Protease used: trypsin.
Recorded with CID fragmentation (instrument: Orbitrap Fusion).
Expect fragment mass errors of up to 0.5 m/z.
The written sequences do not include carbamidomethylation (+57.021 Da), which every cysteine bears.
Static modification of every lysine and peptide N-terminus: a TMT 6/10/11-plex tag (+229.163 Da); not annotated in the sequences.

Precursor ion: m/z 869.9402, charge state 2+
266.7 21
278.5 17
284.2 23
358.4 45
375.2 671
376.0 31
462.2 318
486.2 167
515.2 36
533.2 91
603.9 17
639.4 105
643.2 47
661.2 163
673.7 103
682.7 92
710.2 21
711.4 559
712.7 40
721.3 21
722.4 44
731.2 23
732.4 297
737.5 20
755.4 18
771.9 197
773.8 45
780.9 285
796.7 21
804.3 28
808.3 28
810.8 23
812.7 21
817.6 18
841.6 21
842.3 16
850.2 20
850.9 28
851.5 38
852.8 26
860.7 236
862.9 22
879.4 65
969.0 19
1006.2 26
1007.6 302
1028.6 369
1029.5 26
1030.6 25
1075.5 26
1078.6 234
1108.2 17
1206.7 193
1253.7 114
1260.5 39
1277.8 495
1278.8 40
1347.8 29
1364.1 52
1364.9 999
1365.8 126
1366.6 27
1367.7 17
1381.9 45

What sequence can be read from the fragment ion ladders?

The precursor has m/z 869.9402 and charge 2+, which gives a neutral mass of 1737.866 Da.

y-ion ladder, read starting at the C-terminus, from H2O plus a proton (19.018):
y? 375.2: +356.2 = an unresolved gap
y? 462.2: +87.0 = S
y? 533.2: +71.0 = A
y? 661.2: +128.0 = Q
y? 732.4: +71.2 = A
y? 1028.6: +296.2 = an unresolved gap
y? 1253.7: +225.1 = a gap that could be P + Q
y? 1381.9: +128.2 = Q
Final y -> MH+: 357.0 = Q with the terminal +229.16

The b-ion series, read from the N-terminus, with a start of 1.007 (one proton):
b1 358.4: +357.4 = Q with the terminal +229.16
b2 486.2: +127.8 = Q
b4 711.4: +225.2 = a gap that could be P + Q
b5 808.3: +96.9 = P
b6 879.4: +71.1 = A
b7 1007.6: +128.2 = Q
b8 1078.6: +71.0 = A
b9 1206.7: +128.1 = Q
b10 1277.8: +71.1 = A
b11 1364.9: +87.1 = S
From the final b ion to the full peptide (MH+, water subtracted): 356.0 = an unresolved gap

Putting the steps together: QQ[225.2]PAQAQAS[356.2]. This is not a full sequence.

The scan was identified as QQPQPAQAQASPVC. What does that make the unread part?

- PQ: calculated 225.111, observed 225.2
- PVC(+57.02): calculated 356.152, observed 356.2
Peptide mass: 1737.867 Da (calculated).

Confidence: confident
Explained peaks:
375.2  y3
462.2  y4
533.2  y5
661.2  y6
732.4  y7
1028.6  y10
1253.7  y12
1381.9  y13
358.4  b1
486.2  b2
711.4  b4
808.3  b5
879.4  b6
1007.6  b7
1078.6  b8
1206.7  b9
1277.8  b10
1364.9  b11
515.2  y5-H2O
643.2  y6-H2O
1347.8  b11-NH3
851.5  a6
1029.5  y10+i
1278.8  b10+i
1365.8  b11+i